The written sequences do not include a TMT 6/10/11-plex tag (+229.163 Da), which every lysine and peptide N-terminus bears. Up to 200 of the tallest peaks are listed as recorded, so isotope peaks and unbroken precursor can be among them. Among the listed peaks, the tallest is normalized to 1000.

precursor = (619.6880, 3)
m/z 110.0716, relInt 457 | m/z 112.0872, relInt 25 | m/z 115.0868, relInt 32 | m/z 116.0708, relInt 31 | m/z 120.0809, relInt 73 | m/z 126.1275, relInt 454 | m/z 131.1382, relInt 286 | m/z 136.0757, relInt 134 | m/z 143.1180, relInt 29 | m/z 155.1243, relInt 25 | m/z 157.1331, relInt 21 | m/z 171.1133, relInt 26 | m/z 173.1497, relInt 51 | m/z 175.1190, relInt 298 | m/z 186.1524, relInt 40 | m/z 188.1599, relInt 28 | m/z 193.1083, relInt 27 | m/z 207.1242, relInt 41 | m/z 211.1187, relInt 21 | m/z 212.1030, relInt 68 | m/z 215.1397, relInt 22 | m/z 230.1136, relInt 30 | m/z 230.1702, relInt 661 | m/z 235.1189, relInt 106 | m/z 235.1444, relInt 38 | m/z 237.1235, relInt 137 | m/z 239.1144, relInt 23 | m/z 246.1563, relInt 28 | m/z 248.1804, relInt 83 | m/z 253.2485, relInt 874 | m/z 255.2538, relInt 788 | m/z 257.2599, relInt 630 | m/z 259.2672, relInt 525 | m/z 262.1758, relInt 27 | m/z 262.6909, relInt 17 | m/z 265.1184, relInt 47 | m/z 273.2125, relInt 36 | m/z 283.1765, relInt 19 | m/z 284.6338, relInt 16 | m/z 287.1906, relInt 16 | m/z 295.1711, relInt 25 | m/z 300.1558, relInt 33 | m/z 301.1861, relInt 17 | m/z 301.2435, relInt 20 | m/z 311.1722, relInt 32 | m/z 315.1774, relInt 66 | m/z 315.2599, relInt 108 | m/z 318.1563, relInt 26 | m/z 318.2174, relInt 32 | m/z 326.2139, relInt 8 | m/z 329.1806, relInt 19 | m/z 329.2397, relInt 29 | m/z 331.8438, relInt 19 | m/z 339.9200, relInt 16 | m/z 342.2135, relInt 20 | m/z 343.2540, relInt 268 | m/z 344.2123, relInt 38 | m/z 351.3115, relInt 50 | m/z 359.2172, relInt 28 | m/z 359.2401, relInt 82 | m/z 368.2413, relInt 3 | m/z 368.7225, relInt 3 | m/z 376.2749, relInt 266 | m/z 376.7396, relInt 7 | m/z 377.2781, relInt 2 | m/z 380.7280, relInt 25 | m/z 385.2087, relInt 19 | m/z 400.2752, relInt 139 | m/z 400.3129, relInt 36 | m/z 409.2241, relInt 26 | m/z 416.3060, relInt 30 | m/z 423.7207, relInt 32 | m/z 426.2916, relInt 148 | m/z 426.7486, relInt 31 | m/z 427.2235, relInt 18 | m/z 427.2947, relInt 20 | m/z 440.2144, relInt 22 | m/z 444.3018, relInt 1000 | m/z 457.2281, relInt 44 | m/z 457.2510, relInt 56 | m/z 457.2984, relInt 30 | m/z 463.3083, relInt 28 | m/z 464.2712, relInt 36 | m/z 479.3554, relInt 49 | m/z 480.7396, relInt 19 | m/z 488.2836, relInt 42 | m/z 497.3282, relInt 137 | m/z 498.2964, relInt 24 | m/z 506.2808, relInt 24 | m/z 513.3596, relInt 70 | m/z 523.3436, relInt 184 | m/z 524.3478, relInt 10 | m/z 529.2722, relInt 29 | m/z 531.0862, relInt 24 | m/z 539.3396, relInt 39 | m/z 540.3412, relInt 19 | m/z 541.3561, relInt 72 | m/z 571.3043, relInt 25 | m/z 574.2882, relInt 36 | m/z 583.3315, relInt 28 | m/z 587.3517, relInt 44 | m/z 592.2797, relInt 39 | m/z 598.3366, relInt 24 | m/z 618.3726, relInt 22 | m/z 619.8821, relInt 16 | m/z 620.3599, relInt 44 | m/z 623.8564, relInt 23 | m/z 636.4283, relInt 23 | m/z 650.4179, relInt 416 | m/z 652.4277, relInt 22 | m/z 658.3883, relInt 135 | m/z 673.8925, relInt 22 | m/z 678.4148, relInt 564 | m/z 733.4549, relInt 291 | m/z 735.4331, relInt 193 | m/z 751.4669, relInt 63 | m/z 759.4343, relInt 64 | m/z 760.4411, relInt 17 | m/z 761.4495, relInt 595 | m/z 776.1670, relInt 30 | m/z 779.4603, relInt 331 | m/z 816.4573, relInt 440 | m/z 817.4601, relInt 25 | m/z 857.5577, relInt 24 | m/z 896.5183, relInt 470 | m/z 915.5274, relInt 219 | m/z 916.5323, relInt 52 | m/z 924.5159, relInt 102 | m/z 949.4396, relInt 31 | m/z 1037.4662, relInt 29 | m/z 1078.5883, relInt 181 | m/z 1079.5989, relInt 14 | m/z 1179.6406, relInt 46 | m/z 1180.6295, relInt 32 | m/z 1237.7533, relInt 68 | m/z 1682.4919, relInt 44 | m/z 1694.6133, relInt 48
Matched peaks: 175.1190 = y1 +R | 246.1563 = y2 +A | 359.2401 = y3 +L | 488.2836 = y4 +E | 587.3517 = y5 +V | 658.3883 = y6 +A | 759.4343 = y7 +T | 816.4573 = y8 +G | 915.5274 = y9 +V | 1078.5883 = y10 +Y | 1179.6406 = y11 +T | 343.2540 = b1 +L | 444.3018 = b2 +T | 541.3561 = b3 +P | 678.4148 = b4 +H | 779.4603 = b5 +T | 342.2135 = y3-NH3 | 426.2916 = b2-H2O | 523.3436 = b3-H2O | 761.4495 = b5-H2O | 924.5159 = b6-H2O | 315.2599 = a1 | 416.3060 = a2 | 513.3596 = a3 | 650.4179 = a4 | 751.4669 = a5 | 143.1180 = internal-AV-CO | 171.1133 = internal-AV | 207.1242 = internal-PH-CO | 211.1187 = internal-HT-CO | 212.1030 = internal-GTA-H2O | 230.1136 = internal-GTA | 235.1189 = internal-PH | 237.1235 = internal-TY-CO | 239.1144 = internal-HT | 265.1184 = internal-TY | 300.1558 = internal-AVE | 329.1806 = internal-VGTA | 110.0716 = imm(H) | 112.0872 = imm(R-NH3) | 136.0757 = imm(Y) | 230.1702 = intact tag | 126.1275 = tag reporter | 131.1382 = tag reporter | 427.2947 = b2-H2O+i | 524.3478 = b3-H2O+i | 760.4411 = y7+i | 817.4601 = y8+i | 916.5323 = y9+i | 1079.5989 = y10+i
Putative peptide: LTPHTYVGTAVELAR - 0.99
Mods: only the fixed ones
Formula: C81[13C]4H138N21[15N]O24
Calculated mass: 1856.0359 Da
Precursor mass error: +3.4 ppm
Matched intensity: 56%
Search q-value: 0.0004
Protein's organism: Pisum sativum

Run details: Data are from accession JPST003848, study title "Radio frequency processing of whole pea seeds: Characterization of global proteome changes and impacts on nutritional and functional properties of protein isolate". The analysed material came from Lathyrus oleraceus subsp. oleraceus. Sample conditions: material: seed protein isolate. Digestion protease: trypsin. Instrument: Q Exactive.